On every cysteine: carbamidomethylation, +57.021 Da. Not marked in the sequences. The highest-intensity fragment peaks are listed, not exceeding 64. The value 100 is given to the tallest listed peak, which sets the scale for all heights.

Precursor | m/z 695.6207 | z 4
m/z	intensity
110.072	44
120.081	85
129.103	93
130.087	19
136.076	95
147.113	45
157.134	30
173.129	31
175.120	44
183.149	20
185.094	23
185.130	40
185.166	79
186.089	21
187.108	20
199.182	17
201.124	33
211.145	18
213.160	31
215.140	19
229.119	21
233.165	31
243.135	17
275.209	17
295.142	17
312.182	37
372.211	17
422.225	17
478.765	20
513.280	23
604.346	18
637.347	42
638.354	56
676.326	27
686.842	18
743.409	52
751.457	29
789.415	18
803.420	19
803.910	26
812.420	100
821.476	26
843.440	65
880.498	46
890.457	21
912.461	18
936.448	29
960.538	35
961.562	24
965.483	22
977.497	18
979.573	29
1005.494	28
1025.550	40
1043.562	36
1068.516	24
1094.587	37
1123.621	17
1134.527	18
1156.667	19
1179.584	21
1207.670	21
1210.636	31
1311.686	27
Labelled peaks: 147.113 -> y1, 275.209 -> y2, 960.538 -> y8, 1210.636 -> y10, 1311.686 -> y11, 812.420 -> y14++, 843.440 -> b7, 422.225 -> b7++, 478.765 -> b8++, 1043.562 -> b9, 129.103 -> y1-H2O, 130.087 -> y1-NH3, 803.420 -> y14-H2O++, 803.910 -> y14-NH3++, 1025.550 -> b9-H2O, 513.280 -> b9-H2O++, 136.076 -> Y immonium
Top hit: SM[Oxidation]LRPLELSLPSQTSYSENEILKK
Confidence: 90%
Mods: oxidation on M2
Precursor mass error: +2.3 ppm
Intensity explained: 34%
Cleavages seen: 9 of 23
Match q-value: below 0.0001
Source protein: Uveal autoantigen with coiled-coil domains and ankyrin repeats (UACA, Q9BZF9)
Stretches of unproven order: S1-E7, P11-Q13, S15-Y16, S17-L22

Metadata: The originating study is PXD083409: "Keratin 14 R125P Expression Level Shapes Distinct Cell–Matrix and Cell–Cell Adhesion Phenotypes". The sample comes from Homo sapiens. The sample: material: integrin adhesion complexes from keratinocytes; time: 72 h culture; extract: DTBP-crosslinked integrin adhesion complex isolation, in-gel trypsin digestion. The protease used was trypsin. Note that the instrument was Q Exactive HF.